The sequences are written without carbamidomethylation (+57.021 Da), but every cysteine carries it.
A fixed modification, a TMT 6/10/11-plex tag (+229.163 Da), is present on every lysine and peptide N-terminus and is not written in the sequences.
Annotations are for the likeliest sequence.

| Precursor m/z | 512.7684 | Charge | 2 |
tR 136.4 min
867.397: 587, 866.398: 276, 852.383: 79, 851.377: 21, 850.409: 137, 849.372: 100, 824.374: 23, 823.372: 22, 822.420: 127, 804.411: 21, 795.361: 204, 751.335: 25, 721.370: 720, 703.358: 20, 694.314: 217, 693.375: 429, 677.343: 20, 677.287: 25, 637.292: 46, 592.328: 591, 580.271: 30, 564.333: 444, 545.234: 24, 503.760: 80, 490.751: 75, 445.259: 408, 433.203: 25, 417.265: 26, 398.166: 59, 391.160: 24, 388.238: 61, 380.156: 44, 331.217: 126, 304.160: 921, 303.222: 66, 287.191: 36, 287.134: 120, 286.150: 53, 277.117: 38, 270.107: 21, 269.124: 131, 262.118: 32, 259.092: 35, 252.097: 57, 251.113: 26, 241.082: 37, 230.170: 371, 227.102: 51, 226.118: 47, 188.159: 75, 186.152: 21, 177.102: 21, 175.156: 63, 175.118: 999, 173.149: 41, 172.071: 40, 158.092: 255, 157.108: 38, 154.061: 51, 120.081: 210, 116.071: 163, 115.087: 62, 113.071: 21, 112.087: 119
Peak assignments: 112.087 (imm(R-NH3)) | 120.081 (imm(F)) | 157.108 (y1-H2O) | 158.092 (y1-NH3) | 175.118 (y1) | 230.170 (tag ion) | 241.082 (int(EE-H2O)) | 259.092 (int(EE)) | 262.118 (int(GGF)) | 277.117 (int(FE)) | 286.150 (y2-H2O) | 287.134 (y2-NH3) | 303.222 (a1) | 304.160 (y2) | 331.217 (b1) | 388.238 (b2) | 391.160 (int(GGFE)) | 417.265 (a3) | 433.203 (y3) | 445.259 (b3) | 503.760 (parent-H2O(2+)) | 564.333 (a4) | 580.271 (y4) | 592.328 (b4) | 637.292 (y5) | 677.287 (y6-NH3) | 693.375 (a5) | 694.314 (y6) | 703.358 (b5-H2O) | 721.370 (b5) | 822.420 (a6) | 850.409 (b6)
Leading candidate: TGGFEER
Confidence: 0.99
Next best: none close
Modified residues: only the fixed ones
Elemental formula: C41[13C]4H70N11[15N]O15
Theoretical neutral mass: 1023.5188 Da
Error: +3.3 ppm
Matched intensity: 73%
Precursor neutral mass: 1023.522 Da
Residues whose order the peaks leave open: none

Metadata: Taxonomy: Chlamydomonas reinhardtii. Conditions of this sample: method: TMT 6-plex, Q Exactive Plus. Digestion of the proteins employed trypsin. The data were collected using HCD fragmentation.